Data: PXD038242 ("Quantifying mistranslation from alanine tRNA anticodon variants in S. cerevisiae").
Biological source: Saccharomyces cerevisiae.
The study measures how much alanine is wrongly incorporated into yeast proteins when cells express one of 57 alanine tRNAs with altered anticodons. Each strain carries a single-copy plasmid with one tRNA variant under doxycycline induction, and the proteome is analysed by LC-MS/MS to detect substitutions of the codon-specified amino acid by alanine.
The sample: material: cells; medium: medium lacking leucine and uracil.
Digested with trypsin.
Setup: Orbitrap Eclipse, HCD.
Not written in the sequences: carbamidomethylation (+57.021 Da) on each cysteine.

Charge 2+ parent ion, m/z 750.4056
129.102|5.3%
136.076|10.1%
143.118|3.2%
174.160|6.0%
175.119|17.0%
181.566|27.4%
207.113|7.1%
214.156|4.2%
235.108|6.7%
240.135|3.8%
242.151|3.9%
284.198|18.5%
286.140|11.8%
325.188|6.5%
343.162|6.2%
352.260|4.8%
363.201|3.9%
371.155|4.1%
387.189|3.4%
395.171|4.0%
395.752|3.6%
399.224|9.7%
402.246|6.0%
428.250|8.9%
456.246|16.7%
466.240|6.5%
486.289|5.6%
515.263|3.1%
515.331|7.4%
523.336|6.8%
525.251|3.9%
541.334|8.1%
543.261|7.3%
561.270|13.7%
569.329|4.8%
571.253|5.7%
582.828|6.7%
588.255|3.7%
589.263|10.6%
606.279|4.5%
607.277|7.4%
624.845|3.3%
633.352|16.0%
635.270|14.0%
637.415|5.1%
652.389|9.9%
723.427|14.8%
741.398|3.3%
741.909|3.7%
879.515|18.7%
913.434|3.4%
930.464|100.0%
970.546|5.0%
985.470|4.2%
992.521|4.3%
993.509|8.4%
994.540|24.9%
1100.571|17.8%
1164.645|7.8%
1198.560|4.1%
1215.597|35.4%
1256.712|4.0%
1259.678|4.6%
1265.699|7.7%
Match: YATK[Acetyl]DGVAHLLNR (99%)
Modifications: acetylation on K4 | Mass error: +4.9 ppm | Cleavages seen: 9 of 12 | Protein match: Cytochrome b-c1 complex subunit 2, mitochondrial (QCR2, P07257) | Position in protein: 41-53 | Organism: Saccharomyces cerevisiae | Neutral mass: 1498.797 Da
Peak assignments: y1 175.119 | y3 402.246 | y4 515.331 | y5 652.389 | y6 723.427 | y8 879.515 | y9 994.540 | y10 1164.645 | y10++ 582.828 | y11 1265.699 | y11++ 633.352 | b2 235.108 | b9 985.470 | y11-NH3++ 624.845 | a2 207.113 | prec-H2O++ 741.398 | K[Acetyl]DG internal 343.162 | TK[Acetyl]D internal 387.189 | imm. Y 136.076 | imm. K(ac) 143.118